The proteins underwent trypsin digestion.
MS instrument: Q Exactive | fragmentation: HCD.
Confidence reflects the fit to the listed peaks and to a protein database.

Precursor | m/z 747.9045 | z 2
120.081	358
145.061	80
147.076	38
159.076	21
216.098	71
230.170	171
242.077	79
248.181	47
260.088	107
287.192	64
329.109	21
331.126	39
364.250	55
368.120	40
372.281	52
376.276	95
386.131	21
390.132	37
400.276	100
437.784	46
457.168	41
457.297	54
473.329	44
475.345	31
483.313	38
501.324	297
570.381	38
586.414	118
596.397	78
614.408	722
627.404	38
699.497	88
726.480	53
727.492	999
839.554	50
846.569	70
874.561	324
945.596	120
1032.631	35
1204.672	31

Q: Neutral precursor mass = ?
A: First m/z − 1.00728, then × 2: 1493.794 Da.

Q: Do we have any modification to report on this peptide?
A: Yes. What should be reported: a TMT 6/10/11-plex tag on the N-terminus.

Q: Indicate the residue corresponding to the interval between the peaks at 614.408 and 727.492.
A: The residue mass of leucine or isoleucine (L/I) is 113.084, which matches the gap of 113.084.

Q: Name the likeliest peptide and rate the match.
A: {"[TMT6plex]-GLTLLFASGDSGAG": 0.99}

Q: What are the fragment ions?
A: 120.081: F immonium | 145.061: int. SG | 147.076: y2 | 159.076: int. AS | 216.098: int. ASG | 230.170: intact tag | 242.077: int. SGD-18 | 260.088: int. SGD | 287.192: b1 | 331.126: int. ASGD | 372.281: a2 | 400.276: b2 | 473.329: a3 | 483.313: b3-18 | 501.324: b3 | 586.414: a4 | 596.397: b4-18 | 614.408: b4 | 699.497: a5 | 727.492: b5 | 846.569: a6 | 874.561: b6 | 945.596: b7 | 1032.631: b8 | 1204.672: b10